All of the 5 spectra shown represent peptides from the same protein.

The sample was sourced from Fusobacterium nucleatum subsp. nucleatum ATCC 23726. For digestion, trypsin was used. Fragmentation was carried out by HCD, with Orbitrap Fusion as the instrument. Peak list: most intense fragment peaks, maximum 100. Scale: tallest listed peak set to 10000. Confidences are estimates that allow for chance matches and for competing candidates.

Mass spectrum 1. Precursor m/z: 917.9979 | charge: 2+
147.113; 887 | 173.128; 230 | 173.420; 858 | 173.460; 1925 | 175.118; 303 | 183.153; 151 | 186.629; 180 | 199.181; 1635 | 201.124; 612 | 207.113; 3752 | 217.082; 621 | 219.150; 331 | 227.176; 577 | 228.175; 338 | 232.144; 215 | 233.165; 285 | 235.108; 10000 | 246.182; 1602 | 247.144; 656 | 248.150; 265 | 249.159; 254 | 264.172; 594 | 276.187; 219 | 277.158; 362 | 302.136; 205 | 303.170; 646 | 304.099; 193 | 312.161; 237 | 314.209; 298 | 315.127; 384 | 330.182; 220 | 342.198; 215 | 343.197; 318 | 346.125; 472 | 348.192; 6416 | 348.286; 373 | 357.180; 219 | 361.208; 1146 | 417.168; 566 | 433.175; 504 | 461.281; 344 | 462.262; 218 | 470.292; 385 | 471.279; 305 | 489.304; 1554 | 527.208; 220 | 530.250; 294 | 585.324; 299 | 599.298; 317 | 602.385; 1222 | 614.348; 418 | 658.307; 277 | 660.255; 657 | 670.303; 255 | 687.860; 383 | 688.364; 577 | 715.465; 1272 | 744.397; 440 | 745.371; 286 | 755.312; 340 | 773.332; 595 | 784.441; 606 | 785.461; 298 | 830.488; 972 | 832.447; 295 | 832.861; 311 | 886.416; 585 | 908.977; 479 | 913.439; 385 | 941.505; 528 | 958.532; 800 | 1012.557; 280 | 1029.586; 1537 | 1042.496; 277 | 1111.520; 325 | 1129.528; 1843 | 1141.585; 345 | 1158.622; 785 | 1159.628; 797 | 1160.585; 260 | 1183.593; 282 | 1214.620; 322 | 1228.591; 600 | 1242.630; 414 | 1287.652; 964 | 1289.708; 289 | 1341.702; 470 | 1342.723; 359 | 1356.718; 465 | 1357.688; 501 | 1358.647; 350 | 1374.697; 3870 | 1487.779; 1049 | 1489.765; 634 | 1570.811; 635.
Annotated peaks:
147.113 y1
246.182 y2
361.208 y3
489.304 y4
602.385 y5
715.465 y6
830.488 y7
1029.586 y9
1158.622 y10
1374.697 y12
687.860 y12²⁺
1487.779 y13
744.397 y13²⁺
235.108 b2
348.192 b3
461.281 b4
343.197 y3-H2O
1012.557 y9-NH3
1356.718 y12-H2O
1357.688 y12-NH3
330.182 b3-H2O
207.113 a2
908.977 precursor-H2O²⁺
173.128 int IS-CO
199.181 int LI-CO
201.124 int IS
217.082 int SE
227.176 int LI
314.209 int LIS
315.127 int AQD
346.125 int SEE
688.364 y12²⁺ isotope
1159.628 y10 isotope
Best match: AYLISEEAQDLLKDVK
ID confidence: 99%
Close rivals: none close

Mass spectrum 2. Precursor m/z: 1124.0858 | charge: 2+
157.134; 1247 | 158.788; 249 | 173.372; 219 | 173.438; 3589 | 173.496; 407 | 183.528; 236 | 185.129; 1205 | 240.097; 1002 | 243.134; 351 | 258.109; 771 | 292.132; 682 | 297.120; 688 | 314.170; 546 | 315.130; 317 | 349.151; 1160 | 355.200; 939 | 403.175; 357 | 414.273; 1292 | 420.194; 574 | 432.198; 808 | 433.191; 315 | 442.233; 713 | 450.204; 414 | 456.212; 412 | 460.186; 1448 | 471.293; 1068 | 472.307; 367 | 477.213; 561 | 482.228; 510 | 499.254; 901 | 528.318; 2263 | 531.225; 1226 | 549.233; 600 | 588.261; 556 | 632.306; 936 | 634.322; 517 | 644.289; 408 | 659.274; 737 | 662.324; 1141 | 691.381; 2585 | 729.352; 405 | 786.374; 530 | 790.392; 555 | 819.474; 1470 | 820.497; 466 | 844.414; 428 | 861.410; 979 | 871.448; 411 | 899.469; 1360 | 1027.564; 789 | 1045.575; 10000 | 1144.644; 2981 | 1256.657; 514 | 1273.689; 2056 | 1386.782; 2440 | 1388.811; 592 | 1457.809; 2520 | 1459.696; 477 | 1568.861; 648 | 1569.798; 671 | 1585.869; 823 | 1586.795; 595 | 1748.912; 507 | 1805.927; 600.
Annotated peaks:
414.273 y4
471.293 y5
528.318 y6
691.381 y7
819.474 y8
1045.575 y10
1144.644 y11
1273.689 y12
1386.782 y13
1457.809 y14
1585.869 y15
1748.912 y16
1805.927 y17
185.129 b2
314.170 b3
442.233 b4
499.254 b5
662.324 b6
861.410 b8
1027.564 y10-H2O
1256.657 y12-NH3
1568.861 y15-NH3
482.228 b5-NH3
157.134 a2
634.322 a6
240.097 int EQ-H2O
243.134 int IE
258.109 int EQ
292.132 int YQ
297.120 int EQG-H2O
315.130 int EQG
349.151 int QGY
355.200 int PEK
420.194 int GYQA
477.213 int QGYQ
632.306 int PEKYGG
Best match: AIEQGYQALEVPEKYGGPGLK
ID confidence: 99%
Close rivals: none close

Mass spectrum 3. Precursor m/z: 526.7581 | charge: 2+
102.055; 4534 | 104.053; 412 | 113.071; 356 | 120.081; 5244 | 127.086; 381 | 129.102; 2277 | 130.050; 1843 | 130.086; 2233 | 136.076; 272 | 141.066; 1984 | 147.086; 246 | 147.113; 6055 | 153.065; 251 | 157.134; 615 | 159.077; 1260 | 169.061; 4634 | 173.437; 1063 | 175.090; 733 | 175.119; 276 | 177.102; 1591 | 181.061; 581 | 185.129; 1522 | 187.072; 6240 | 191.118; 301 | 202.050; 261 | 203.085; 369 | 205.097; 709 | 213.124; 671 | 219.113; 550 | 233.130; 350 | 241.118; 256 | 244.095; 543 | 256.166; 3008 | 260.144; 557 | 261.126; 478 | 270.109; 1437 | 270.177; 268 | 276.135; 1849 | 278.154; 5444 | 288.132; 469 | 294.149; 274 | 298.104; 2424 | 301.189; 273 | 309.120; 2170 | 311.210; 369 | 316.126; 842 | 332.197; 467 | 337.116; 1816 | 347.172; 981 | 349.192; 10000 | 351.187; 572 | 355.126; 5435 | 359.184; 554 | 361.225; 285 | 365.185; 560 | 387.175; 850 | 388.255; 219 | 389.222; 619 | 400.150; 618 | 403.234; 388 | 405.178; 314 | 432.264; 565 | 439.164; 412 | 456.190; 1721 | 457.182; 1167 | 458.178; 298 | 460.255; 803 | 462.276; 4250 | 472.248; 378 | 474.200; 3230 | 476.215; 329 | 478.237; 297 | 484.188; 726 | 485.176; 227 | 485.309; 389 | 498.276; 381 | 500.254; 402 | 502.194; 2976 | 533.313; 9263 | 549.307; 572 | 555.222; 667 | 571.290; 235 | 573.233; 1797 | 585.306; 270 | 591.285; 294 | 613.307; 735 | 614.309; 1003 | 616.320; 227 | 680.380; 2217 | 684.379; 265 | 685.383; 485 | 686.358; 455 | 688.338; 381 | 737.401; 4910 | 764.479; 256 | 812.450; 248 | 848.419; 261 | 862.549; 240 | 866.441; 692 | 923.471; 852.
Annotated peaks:
147.113 y1
278.154 y2
349.192 y3
462.276 y4
533.313 y5
680.380 y6
737.401 y7
866.441 y8
923.471 y9
187.072 b2
129.102 y1-H2O
130.086 y1-NH3
260.144 y2-H2O
261.126 y2-NH3
169.061 b2-H2O
298.104 b3-H2O
355.126 b4-H2O
502.194 b5-H2O
573.233 b6-H2O
102.055 a1
159.077 a2
157.134 int AI-CO
175.090 int AM-CO
177.102 int GF-CO
185.129 int AI
191.118 int FA-CO
203.085 int AM
205.097 int GF
219.113 int FA
244.095 int GEG
256.166 int AIA
276.135 int GFA
332.197 int FAI
389.222 int GFAI
403.234 int FAIA
405.178 int EGFA
104.053 imm(M)
120.081 imm(F)
Best match: EGEGFAIAMK
ID confidence: 99%
Close rivals: none close

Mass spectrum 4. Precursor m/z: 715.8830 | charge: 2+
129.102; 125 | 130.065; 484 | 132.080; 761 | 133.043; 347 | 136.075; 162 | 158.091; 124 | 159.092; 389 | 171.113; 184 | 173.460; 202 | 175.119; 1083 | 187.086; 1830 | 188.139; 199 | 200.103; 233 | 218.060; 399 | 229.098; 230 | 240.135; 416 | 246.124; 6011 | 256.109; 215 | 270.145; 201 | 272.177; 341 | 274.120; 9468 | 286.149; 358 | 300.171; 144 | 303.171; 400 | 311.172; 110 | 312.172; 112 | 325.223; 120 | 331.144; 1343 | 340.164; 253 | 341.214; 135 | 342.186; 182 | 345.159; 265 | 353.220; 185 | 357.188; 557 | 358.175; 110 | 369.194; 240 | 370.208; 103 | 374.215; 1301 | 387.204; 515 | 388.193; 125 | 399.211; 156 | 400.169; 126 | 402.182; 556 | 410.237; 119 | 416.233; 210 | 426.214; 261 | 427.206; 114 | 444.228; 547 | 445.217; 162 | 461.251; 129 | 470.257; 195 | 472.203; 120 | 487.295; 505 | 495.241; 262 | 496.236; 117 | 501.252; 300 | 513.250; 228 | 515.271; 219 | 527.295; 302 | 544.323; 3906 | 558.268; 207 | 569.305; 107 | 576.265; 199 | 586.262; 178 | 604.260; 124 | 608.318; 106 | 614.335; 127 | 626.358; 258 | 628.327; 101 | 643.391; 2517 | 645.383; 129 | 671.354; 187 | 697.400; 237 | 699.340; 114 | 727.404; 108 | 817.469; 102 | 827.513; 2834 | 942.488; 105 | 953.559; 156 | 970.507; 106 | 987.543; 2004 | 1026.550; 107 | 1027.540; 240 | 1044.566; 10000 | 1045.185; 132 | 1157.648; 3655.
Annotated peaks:
175.119 y1
374.215 y3
487.295 y4
544.323 y5
643.391 y6
827.513 y8
987.543 y9
1044.566 y10
1157.648 y11
274.120 b2
387.204 b3
444.228 b4
604.260 b5
158.091 y1-NH3
286.149 y2-NH3
357.188 y3-NH3
527.295 y5-NH3
626.358 y6-NH3
697.400 y7-NH3
970.507 y9-NH3
1027.540 y10-NH3
256.109 b2-H2O
369.194 b3-H2O
426.214 b4-H2O
699.340 b6-H2O
246.124 a2
416.233 a4
576.265 a5
171.113 int IG
200.103 int AQ
218.060 int GC[Carbamidomethyl]
272.177 int WI-CO
300.171 int WI
331.144 int IGC[Carbamidomethyl]
345.159 int C[Carbamidomethyl]IA
370.208 int GIAQ
402.182 int GC[Carbamidomethyl]IA
133.043 imm(C(cam))
159.092 imm(W)
Best match: SWIGC[Carbamidomethyl]IAVGIAQR
ID confidence: 99%
Close rivals: none close

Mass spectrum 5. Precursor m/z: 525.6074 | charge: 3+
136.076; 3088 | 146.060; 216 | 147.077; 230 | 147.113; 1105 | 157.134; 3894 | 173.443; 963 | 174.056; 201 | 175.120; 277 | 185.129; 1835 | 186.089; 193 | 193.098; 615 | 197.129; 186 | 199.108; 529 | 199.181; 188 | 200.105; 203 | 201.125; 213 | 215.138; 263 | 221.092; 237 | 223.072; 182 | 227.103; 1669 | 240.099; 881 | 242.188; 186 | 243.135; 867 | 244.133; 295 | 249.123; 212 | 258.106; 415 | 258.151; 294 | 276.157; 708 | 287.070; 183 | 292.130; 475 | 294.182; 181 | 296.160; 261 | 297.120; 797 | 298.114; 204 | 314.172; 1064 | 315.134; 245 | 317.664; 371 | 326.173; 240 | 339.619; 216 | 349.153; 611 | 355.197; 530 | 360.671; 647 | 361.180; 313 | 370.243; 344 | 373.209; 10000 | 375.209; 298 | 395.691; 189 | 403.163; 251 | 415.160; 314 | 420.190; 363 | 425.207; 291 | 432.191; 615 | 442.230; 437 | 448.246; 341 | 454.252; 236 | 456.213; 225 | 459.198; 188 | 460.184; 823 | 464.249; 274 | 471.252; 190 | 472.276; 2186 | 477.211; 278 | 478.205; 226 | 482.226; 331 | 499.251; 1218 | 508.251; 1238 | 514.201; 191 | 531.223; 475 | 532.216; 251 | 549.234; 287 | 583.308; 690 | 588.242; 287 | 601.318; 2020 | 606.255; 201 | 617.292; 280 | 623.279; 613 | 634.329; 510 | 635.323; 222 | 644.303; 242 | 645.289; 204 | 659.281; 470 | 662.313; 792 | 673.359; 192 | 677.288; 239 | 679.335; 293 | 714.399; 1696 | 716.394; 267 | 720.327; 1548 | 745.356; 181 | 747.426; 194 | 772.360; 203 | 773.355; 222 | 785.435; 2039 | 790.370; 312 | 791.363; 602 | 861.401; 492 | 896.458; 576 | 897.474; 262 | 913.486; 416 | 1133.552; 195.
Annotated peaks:
147.113 y1
276.157 y2
373.209 y3
472.276 y4
601.318 y5
714.399 y6
785.435 y7
913.486 y8
185.129 b2
314.172 b3
442.230 b4
499.251 b5
662.313 b6
790.370 b7
861.401 b8
355.197 y3-H2O
583.308 y5-H2O
896.458 y8-NH3
448.246 y8-H2O²⁺
296.160 b3-H2O
425.207 b4-NH3
482.226 b5-NH3
644.303 b6-H2O
645.289 b6-NH3
772.360 b7-H2O
773.355 b7-NH3
157.134 a2
471.252 a5
186.089 int QG
193.098 int GY-CO
197.129 int VP
199.108 int PE-CO
215.138 int IE-CO
221.092 int GY
227.103 int PE
240.099 int EQ-H2O
243.135 int IE
258.106 int EQ
292.130 int YQ
326.173 int EVP
349.153 int QGY
420.190 int GYQA
477.211 int QGYQ
136.076 imm(Y)
Best match: AIEQGYQALEVPEK
ID confidence: 99%
Close rivals: none close

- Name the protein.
  Acyl-CoA dehydrogenase, C-terminal domain protein (acdA, D5REL3).

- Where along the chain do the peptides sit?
  AYLISEEAQDLLKDVK (2-17), AIEQGYQALEVPEK (45-58), AIEQGYQALEVPEKYGGPGLK (45-65), EGEGFAIAMK (226-235), SWIGCIAVGIAQR (242-254).

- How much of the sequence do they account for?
  The covered part amounts to 60 of 378 residues (16%).